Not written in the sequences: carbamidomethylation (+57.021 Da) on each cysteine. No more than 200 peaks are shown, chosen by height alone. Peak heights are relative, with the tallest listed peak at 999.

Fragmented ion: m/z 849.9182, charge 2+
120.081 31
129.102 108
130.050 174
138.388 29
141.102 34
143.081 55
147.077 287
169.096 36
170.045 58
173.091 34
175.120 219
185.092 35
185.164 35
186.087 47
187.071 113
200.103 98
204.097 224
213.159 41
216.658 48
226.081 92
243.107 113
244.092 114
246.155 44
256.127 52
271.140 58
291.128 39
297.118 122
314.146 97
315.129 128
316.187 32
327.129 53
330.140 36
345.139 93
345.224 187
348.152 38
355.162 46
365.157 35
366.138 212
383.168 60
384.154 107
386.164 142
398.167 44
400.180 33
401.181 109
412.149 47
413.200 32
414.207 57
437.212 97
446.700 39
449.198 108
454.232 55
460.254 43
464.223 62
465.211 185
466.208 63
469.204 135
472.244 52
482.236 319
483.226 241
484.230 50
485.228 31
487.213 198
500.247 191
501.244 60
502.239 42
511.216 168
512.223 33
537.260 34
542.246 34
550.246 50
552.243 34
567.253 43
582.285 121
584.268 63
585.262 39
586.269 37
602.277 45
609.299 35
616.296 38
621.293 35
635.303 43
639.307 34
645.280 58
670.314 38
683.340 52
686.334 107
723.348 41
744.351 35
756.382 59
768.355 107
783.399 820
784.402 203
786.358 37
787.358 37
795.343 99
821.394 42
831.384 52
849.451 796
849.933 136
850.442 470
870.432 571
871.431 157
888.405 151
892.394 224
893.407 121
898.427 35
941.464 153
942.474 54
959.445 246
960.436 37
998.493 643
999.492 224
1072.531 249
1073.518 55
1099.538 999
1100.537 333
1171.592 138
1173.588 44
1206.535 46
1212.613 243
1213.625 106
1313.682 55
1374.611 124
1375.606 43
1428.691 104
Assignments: 143.081 -> b2, 175.120 -> y1, 185.092 -> int(SP), 200.103 -> int(AQ), 244.092 -> int(QD), 246.155 -> y2, 256.127 -> int(ASP), 271.140 -> b3, 315.129 -> int(AQD), 316.187 -> int(TIT), 327.129 -> int(QDT-H2O), 345.139 -> int(QDT), 345.224 -> y3, 386.164 -> b4, 460.254 -> y4, 469.204 -> b5-H2O, 487.213 -> b5, 582.285 -> b6-H2O, 683.340 -> b7-H2O, 686.334 -> y6, 783.399 -> y7, 784.402 -> y7 isotope, 870.432 -> y8, 871.431 -> y8 isotope, 898.427 -> b10-H2O, 941.464 -> y9, 942.474 -> y9 isotope, 998.493 -> y10, 999.492 -> y10 isotope, 1099.538 -> y11, 1100.537 -> y11 isotope, 1212.613 -> y12, 1213.625 -> y12 isotope, 1313.682 -> y13, 1428.691 -> y14
Call: AAQDTITGASPPEDVAR (99%)
Modifications: none | Monoisotopic mass: 1697.8220 Da | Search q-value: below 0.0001 | Protein: Acyl-coenzyme A thioesterase THEM4 (FRAAL4781, Q0RGG5) | Position in protein: 19-35 | Order taken from the database: P12-E13

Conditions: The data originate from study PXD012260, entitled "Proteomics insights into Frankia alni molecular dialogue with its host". Organism of origin: Frankia alni ACN14a. Conditions of this sample: strain: ACN14a. The digest was prepared with trypsin. Acquired on Q Exactive.